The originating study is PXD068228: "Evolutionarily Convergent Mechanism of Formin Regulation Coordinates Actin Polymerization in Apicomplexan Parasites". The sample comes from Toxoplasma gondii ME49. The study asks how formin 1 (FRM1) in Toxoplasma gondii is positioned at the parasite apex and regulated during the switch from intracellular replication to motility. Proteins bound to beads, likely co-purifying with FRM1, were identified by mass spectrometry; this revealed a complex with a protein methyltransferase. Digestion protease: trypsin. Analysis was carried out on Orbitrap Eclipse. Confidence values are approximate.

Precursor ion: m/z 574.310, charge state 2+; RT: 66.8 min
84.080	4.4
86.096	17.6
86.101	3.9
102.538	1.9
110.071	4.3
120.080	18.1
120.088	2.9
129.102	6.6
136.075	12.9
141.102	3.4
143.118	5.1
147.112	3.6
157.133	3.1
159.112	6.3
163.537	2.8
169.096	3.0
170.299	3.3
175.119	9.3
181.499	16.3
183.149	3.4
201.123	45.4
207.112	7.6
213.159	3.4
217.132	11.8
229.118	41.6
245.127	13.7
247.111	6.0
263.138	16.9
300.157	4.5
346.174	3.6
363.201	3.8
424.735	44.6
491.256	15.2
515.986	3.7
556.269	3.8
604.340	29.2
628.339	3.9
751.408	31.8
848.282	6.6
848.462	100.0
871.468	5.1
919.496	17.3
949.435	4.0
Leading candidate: DLAPFIQSTR
Assignment confidence: confident
Could also be: n/a
Modifications: none
Matched intensity: 74%
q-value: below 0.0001
Protein match: RING-type domain-containing protein (TGME49_292235, S8EXE1)
Residues: 1187-1196
Organism: Toxoplasma gondii
Measured neutral mass: 1146.605 Da
Assigned peaks: {"86.096": "immonium L/I", "120.080": "immonium F", "141.102": "int. AP-CO", "169.096": "int. AP", "175.119": "y1", "201.123": "a2", "217.132": "int. PF-CO", "229.118": "b2", "245.127": "int. PF", "300.157": "b3", "346.174": "y3-NH3", "363.201": "y3", "424.735": "y7^2", "491.256": "y4", "604.340": "y5", "751.408": "y6", "848.462": "y7", "919.496": "y8"}